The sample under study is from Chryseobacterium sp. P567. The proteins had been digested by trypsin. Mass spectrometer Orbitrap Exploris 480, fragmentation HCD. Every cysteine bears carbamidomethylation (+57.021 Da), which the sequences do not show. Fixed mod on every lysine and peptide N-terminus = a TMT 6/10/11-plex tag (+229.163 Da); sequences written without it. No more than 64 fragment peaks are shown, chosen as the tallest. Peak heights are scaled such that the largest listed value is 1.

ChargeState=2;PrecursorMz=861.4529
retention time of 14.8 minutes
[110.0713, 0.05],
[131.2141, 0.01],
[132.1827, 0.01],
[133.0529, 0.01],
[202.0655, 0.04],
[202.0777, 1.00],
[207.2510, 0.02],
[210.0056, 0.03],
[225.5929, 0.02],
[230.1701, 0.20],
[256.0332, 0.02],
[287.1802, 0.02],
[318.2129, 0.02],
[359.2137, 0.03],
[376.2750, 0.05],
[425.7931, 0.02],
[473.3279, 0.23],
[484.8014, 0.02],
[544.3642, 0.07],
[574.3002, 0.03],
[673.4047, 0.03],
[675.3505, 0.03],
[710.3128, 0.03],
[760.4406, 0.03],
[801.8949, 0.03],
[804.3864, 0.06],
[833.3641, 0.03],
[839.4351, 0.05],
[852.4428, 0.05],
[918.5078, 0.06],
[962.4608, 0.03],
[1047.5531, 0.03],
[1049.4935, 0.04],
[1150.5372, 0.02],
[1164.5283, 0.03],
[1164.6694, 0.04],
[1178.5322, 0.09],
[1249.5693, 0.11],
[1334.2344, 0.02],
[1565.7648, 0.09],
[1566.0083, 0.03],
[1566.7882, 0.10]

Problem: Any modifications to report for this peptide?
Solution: None.

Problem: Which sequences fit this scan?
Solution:
  ENTTEASSEAPK: very strong, 99%

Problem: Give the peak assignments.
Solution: tag ion 230.17, b1 359.21, y1 376.28, y2 473.33, y3 544.36, b3 574.30, y4 673.40, b4 675.35, y5 760.44, b5 804.39, precursor-H2O(2+) 852.44, y7 918.51, b7 962.46, y8 1047.55, b8 1049.49, a9 1150.54, b9 1178.53, b10 1249.57

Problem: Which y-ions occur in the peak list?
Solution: y1, y2, y3, y4, y5, y7 and y8.

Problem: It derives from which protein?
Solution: Hemin ABC transporter substrate-binding protein (EU348_08890, A0A411DLP3, Chryseobacterium indologenes), residues 26 to 37.

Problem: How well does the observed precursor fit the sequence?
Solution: A theoretical m/z of 861.4515 puts the error at +1.6 ppm.

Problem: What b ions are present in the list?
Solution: b1, b3, b4, b5, b7, b8, b9 and b10.